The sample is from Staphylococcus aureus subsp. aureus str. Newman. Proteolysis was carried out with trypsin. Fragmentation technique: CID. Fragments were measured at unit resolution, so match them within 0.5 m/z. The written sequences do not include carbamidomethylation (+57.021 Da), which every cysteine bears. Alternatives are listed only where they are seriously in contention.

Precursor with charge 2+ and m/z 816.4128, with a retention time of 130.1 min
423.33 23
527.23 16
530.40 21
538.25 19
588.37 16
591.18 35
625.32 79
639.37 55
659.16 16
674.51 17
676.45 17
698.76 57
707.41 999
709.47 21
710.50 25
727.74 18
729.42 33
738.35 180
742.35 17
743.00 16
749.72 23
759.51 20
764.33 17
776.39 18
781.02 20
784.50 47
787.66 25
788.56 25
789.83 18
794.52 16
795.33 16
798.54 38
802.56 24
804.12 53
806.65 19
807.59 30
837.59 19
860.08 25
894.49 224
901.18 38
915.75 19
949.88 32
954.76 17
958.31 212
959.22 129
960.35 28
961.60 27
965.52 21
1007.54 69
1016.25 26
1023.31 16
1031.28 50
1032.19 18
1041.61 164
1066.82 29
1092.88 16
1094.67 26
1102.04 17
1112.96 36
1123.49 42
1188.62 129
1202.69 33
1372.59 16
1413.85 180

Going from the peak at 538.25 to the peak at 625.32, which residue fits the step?
gap=87.07; residue=serine (S); residue mass=87.03

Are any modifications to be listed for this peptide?
Yes, this peptide has oxidation on M1.

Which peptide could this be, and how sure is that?
M(+15.99)APQFFGVISDYLK
ID confidence: 99%
Competing matches: n/a

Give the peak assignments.
y3 423.33; y4 538.25; y5 625.32; y8 894.49; y9 1041.61; y10 1188.62; y12 1413.85; y12^2 707.41; b5 591.18; b9 1007.54; b10 1094.67; b12 1372.59; b6 or y6 738.35; precursor-H2O^2 807.59

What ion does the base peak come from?
Assignment for m/z 707.41: y12^2, i.e. the last 12 residues (PQFFGVISDYLK), charge 2+.